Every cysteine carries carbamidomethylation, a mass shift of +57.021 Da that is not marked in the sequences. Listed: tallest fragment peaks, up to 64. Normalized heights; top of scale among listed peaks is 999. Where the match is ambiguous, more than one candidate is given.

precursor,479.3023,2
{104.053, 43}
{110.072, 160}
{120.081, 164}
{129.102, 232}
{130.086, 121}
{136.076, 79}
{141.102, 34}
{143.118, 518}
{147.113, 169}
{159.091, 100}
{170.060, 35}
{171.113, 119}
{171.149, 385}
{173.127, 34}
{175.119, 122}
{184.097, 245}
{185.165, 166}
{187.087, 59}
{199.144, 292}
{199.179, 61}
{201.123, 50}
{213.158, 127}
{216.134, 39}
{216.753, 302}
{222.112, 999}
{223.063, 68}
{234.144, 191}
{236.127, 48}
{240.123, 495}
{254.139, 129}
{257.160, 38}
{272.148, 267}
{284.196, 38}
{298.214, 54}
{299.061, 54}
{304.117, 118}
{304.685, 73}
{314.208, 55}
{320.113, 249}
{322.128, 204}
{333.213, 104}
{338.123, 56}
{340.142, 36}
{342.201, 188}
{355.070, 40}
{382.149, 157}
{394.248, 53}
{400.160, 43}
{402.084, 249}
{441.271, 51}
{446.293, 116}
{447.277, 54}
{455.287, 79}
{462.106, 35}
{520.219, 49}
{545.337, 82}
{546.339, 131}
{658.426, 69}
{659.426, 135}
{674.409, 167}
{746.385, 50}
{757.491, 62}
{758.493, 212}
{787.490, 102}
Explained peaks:
y1: 147.113
y2: 234.144
y3: 333.213
y4: 446.293
y5: 674.409
y6: 787.490
y6++: 394.248
b2: 171.113
b3: 284.196
y1-H2O: 129.102
y1-NH3: 130.086
y2-H2O: 216.134
b5-NH3++: 304.685
a2: 143.118
Sequence: GLIK(succ)LVSK
Confidence: 0.99
Next best: none in contention
Mods: succinylation on K4 | Calculated mass: 956.5906 Da | Protein: Small ribosomal subunit protein eS25 (Rps25, P62852) | Protein positions: 95-102 | Protein's organism: Mus musculus

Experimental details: Sample organism: Mus musculus. Recorded for this sample: strain: C57BL/6; material: brain tissue; treatment: sham (saline injection); time: 3 days after surgery; extract: succinyllysine-enriched peptides. Protein digestion was performed with trypsin. Acquired on Q Exactive HF with HCD.